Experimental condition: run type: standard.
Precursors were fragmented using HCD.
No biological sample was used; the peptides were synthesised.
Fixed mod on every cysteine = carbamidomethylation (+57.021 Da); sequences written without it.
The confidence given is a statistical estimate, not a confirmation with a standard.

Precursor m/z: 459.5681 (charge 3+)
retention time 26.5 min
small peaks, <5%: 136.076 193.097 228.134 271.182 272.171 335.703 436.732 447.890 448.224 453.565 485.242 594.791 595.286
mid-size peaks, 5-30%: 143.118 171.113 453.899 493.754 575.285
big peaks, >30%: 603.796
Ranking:
1. GLGYNSDEIRPR - 0.99
Monoisotopic mass: 1375.6844 Da
Error: -1.4 ppm
Marked peaks: 136.076 imm Y | 143.118 a2 | 171.113 b2 | 228.134 b3 | 271.182 y4²⁺ | 272.171 y2 | 335.703 y5²⁺ | 436.732 y7²⁺ | 453.565 precursor-H2O³⁺ | 453.899 precursor-H2O³⁺ iso1 | 485.242 y8-NH3²⁺ | 493.754 y8²⁺ | 575.285 y9²⁺ | 594.791 y10-H2O²⁺ | 595.286 y10-NH3²⁺ | 603.796 y10²⁺